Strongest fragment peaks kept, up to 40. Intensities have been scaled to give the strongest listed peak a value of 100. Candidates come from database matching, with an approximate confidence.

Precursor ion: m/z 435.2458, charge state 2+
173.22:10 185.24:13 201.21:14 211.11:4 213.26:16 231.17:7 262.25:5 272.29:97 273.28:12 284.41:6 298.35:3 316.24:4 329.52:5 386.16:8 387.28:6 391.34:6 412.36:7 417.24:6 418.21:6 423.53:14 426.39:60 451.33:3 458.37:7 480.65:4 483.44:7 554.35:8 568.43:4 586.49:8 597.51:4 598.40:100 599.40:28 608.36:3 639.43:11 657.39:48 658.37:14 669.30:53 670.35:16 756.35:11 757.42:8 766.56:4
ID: VIAQADPR - very high
Mods: none
Molecular formula: C37H64N12O12
Calculated mass: 868.4767 Da
Intensity explained: 67%
Backbone bonds with an ion: 5 of 7
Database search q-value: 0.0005
Measured neutral mass: 868.477 Da
Order taken from the database: V1-I2, P7-R8
Interpreted peaks:
173.22 10 ?
185.24 13 a2
201.21 14 ?
211.11 4 ?
213.26 16 b2
231.17 7 ?
262.25 5 ?
272.29 97 y2
273.28 12 ?
284.41 6 b3
298.35 3 ?
316.24 4 ?
329.52 5 y6(2+)
386.16 8 ?
387.28 6 y3
391.34 6 ?
412.36 7 b4
417.24 6 ?
418.21 6 ?
423.53 14 ?
426.39 60 parent-H2O(2+)
451.33 3 ?
458.37 7 y4
480.65 4 ?
483.44 7 b5
554.35 8 ?
568.43 4 y5-H2O
586.49 8 y5
597.51 4 ?
598.40 100 b6
599.40 28 b6 M+1
608.36 3 ?
639.43 11 y6-H2O
657.39 48 y6
658.37 14 y6 M+1
669.30 53 ?
670.35 16 ?
756.35 11 ?
757.42 8 ?
766.56 4 ?

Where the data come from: The study covers Bathymodiolus thermophilus and Bathymodiolus azoricus. Recorded for this sample: material: gill tissue. The peptides come from proteins digested with trypsin. Fragment tolerance: 0.5 m/z.